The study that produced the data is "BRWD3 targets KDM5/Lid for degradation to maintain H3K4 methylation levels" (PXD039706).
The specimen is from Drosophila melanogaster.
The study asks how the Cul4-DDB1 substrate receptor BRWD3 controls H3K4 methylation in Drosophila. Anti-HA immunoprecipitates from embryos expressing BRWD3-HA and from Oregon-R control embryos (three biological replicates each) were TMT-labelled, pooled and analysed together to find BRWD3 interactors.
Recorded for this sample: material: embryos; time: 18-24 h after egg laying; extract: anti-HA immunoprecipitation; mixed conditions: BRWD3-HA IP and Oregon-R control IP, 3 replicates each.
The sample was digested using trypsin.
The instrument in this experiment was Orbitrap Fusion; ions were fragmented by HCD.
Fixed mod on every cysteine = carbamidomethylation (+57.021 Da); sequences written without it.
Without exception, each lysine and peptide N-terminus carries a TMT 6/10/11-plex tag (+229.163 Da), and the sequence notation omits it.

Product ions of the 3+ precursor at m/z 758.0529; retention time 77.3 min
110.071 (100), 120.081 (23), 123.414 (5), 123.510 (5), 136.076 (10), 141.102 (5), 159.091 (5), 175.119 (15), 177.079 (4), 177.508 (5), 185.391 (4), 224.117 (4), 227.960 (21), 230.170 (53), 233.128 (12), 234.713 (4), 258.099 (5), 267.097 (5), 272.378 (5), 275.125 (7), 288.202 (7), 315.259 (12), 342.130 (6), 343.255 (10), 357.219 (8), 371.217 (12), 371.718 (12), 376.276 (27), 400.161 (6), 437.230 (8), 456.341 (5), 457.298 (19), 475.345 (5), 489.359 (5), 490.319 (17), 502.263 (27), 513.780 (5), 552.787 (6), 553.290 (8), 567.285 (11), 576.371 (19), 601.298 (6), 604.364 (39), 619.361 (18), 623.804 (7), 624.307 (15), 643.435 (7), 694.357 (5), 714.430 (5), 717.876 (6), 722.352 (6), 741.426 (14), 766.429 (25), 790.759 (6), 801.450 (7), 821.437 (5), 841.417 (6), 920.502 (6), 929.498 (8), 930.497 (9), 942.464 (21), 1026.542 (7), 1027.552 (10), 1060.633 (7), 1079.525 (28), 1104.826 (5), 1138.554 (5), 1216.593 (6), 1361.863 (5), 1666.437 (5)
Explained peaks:
- 376.276: y1 +K
- 490.319: y2 +N
- 619.361: y3 +E
- 766.429: y4 +F
- 929.498: y5 +Y
- 1026.542: y6 +P
- 513.780: y6++
- 343.255: b1 +I
- 457.298: b2 +N
- 604.364: b3 +F
- 741.426: b4 +H
- 371.217: b4++
- 502.263: b6++ +FD
- 623.804: b8++ +EN
- 315.259: a1
- 576.371: a3
- 400.161: internal-HFD
- 110.071: immonium H
- 120.081: immonium F
- 136.076: immonium Y
- 230.170: cleaved tag
ID: INFHFDENPYFENK
Confidence in the match: near certain
PTMs: only the fixed ones
Error: +0.1 ppm
Matched intensity: 55%
Cleavages seen: 11 of 13
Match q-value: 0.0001
Protein: Protein SET (Set, P53997)
Residues: 125-138
Species: Drosophila melanogaster
Precursor neutral mass: 2271.137 Da
Stretches of unproven order: F5-D6, E7-N8